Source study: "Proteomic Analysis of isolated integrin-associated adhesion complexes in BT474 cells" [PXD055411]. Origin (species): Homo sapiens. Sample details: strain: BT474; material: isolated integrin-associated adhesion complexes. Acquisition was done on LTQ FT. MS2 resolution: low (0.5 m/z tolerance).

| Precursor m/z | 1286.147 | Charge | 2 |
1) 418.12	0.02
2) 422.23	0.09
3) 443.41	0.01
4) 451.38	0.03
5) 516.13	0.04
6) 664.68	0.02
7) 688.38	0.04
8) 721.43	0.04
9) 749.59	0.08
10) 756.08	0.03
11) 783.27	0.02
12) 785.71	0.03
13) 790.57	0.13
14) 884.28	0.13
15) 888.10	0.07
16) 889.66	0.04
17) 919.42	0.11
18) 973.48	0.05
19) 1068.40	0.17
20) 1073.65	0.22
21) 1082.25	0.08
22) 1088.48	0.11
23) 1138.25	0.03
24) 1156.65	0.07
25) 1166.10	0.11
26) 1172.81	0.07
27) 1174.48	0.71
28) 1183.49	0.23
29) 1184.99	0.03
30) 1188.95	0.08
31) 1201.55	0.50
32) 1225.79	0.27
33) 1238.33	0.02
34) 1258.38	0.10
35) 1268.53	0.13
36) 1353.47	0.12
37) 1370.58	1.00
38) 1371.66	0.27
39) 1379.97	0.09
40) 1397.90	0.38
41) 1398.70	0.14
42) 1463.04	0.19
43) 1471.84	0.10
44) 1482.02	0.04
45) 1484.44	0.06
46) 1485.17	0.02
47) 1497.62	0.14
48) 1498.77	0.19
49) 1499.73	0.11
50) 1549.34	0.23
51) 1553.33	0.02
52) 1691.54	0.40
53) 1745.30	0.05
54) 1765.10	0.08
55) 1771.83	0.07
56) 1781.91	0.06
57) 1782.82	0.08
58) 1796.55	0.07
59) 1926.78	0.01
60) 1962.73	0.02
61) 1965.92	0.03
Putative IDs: no peptide assigned